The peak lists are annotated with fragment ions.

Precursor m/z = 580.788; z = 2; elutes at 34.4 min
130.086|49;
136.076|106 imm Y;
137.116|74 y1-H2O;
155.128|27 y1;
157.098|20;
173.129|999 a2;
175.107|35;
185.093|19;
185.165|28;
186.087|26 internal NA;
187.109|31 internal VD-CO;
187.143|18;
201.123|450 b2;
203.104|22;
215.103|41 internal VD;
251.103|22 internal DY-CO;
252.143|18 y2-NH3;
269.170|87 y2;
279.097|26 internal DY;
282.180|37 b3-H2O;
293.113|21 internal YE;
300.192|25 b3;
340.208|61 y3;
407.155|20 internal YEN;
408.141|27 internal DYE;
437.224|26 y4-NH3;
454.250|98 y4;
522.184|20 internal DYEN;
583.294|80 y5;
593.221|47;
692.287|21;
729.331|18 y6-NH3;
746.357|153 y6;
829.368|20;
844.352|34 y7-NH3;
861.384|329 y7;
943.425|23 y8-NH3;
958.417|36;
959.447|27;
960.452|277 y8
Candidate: SLVDYENANK(+8)
Reliability: 99%
Chemical formula: C43[13C]6H77N11[15N]2O19 | Cleavages seen: 8 of 9 | Taxon: Homo sapiens | Neutral mass: 1159.561 Da

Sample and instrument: The sample was obtained from Homo sapiens. The sample: strain: HAP1; material: cells; dose: 5 µM; time: 4 hours; extract: diGly (ubiquitin remnant) peptide enrichment. The protein sample was treated with trypsin for digestion. Note that the data were acquired on Q Exactive Plus with HCD fragmentation.